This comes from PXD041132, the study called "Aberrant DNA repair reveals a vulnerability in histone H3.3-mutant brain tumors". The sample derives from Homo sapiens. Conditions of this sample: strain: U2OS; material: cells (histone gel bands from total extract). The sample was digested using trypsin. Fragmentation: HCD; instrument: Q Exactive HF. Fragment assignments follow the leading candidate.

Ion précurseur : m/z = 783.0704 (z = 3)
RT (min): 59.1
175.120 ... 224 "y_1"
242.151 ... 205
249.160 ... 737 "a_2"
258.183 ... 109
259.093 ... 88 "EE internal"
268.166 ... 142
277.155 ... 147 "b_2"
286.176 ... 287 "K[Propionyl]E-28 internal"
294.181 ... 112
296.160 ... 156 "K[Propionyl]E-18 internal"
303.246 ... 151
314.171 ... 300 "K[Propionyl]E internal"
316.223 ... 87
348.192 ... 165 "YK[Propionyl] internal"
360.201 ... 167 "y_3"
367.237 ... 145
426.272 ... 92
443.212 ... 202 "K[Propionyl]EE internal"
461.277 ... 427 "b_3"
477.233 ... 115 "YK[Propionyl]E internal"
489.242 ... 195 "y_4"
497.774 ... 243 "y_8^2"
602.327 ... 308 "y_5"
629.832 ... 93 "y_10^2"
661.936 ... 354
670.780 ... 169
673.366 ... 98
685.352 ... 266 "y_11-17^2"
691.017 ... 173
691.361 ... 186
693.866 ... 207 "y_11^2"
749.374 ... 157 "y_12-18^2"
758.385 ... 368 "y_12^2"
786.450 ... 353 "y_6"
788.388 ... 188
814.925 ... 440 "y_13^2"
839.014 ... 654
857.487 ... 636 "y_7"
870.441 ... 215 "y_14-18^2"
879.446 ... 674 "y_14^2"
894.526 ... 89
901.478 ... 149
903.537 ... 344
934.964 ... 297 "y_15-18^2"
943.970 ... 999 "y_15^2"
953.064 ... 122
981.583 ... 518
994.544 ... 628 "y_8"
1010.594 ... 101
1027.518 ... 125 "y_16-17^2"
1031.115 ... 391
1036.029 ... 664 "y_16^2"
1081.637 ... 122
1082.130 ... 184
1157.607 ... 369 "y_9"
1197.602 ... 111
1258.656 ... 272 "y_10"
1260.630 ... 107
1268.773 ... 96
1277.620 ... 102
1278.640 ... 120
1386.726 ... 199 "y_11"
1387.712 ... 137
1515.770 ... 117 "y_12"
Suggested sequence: LYK[Propionyl]EELEQTYHAK[Propionyl]LENAR [fairly confident, 90%]
Mods: propionylation on K3 and propionylation on K13
Formula: C105H163N27O34
Calculated monoisotopic mass: 2346.1856 Da
Precursor mass error: +1.6 ppm
Explained intensity: 66%
Bonds covered: 15 of 17
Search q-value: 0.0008
Protein's organism: Homo sapiens